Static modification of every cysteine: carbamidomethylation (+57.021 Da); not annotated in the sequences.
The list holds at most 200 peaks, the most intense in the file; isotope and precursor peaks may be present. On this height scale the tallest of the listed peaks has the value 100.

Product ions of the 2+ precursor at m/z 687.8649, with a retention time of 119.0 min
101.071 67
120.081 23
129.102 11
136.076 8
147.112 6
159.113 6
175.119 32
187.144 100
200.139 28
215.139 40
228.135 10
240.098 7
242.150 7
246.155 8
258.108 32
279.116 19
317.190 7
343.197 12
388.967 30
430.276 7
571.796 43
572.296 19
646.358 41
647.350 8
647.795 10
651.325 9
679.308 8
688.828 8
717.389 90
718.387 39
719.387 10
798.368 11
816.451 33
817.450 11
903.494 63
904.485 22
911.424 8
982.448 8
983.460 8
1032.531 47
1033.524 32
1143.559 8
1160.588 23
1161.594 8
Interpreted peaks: 101.071 Imm-Q, 175.119 y1, 187.144 a2, 215.139 b2, 240.098 int(QE-H2O), 242.150 int(LQ), 246.155 y2, 258.108 int(QE), 317.190 y3, 343.197 b3, 430.276 y4, 571.796 y11-H2O 2+, 572.296 y11-H2O 2+ isotope, 646.358 y6, 717.389 y7, 718.387 y7 isotope, 719.387 y7 2nd isotope, 816.451 y8, 817.450 y8 isotope, 903.494 y9, 1032.531 y10, 1143.559 y11-NH3, 1160.588 y11, 1161.594 y11 isotope
First choice: TLQESVASELAAR
Confidence: high
Molecular formula: C57H99N17O22 | Intensity explained: 73% | Backbone bonds with an ion: 10 of 12 | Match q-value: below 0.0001 | Measured neutral mass: 1373.715 Da | Order not shown by the fragments: T1-L2, S8-E9

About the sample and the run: Experimental condition: organism: Thalassiosira pseudonana; strain: CCMP1335; material: whole cells; treatment: zinc added (no cobalt); time: log phase; medium: EDTA-buffered trace metal seawater medium. Protease: trypsin. The experiment used Q Exactive as its mass spectrometer.